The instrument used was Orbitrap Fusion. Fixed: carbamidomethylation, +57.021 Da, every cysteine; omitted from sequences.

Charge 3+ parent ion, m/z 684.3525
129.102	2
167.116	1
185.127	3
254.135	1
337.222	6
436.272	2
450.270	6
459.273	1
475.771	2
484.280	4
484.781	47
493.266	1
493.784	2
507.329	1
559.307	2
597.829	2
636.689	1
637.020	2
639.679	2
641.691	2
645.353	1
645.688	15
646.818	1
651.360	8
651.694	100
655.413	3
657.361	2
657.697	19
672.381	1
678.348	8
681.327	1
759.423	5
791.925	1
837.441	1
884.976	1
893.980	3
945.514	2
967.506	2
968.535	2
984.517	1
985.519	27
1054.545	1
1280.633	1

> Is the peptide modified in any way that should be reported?
Yes, the following: a heavy SILAC label on R1, a heavy SILAC label on R6, phosphorylation on S9 and a heavy SILAC label on R18.

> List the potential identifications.
R(+10)LGGLR(+10)PES(ph)PESLTSVSR(+10)
Estimated confidence: 99%

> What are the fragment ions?
185.13 [y1], 559.31 [y5], 759.42 [y7], 985.52 [y9], 493.27 [y9 2+], 337.22 [b3], 507.33 [b5], 450.27 [b8 2+], 646.82 [b11 2+], 167.12 [y1-H2O], 967.51 [y9-H2O], 1054.55 [y10-H3PO4], 1280.63 [y12-H3PO4], 837.44 [y16-H3PO4 2+], 893.98 [y17-H3PO4 2+], 484.78 [b9-H3PO4 2+], 597.83 [b11-H3PO4 2+], 681.33 [b12-H2O 2+], 791.93 [b15-H3PO4 2+], 884.98 [b17-H3PO4 2+], 651.69 [precursor-H3PO4 3+], 678.35 [precursor-H2O 3+]

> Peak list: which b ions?
b3, b5, b8 and b11.